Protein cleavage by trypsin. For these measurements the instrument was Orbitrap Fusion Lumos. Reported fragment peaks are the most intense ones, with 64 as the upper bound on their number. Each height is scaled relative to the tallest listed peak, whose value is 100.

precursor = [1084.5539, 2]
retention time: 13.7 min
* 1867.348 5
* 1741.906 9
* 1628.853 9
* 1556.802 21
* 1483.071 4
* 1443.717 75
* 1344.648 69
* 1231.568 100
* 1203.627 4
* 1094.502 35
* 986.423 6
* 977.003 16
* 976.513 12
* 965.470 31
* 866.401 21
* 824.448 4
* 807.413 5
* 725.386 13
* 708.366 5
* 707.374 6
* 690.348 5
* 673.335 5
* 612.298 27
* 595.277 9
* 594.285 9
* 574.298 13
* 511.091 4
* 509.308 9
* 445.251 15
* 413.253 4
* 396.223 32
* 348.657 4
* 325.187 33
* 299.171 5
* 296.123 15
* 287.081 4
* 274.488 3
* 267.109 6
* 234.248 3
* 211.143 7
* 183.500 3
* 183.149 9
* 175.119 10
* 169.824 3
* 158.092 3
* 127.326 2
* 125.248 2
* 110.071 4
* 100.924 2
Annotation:
175.119: y1 +R
445.251: y5
574.298: y6 +E
866.401: y8 +YE
965.470: y9 +V
1094.502: y10 +E
1231.568: y11 +H
1344.648: y12 +I
1443.717: y13 +V
1556.802: y14 +I
1741.906: y16 +NA
976.513: y18(2+) +PL
612.298: b6
725.386: b7 +I
824.448: b8 +V
1203.627: b11 +IHE
158.092: y1-NH3
296.123: b3-H2O
594.285: b6-H2O
595.277: b6-NH3
707.374: b7-H2O
708.366: b7-NH3
807.413: b8-NH3
183.149: PL-CO internal
211.143: PL internal
267.109: HE internal
299.171: LNA internal
325.187: PLN internal
396.223: PLNA internal
509.308: PLNAI internal
110.071: immonium H
Likeliest peptide: DTPLNAIVIHEVYEEGAAAR [confident]
Mods: none
Elemental formula: C95H150N26O32
Calculated mass: 2167.0909 Da
Bonds covered: 12 of 19
Stretches of unproven order: D1-T2, P3-L4, N5-A6, Y13-E14, G16-A19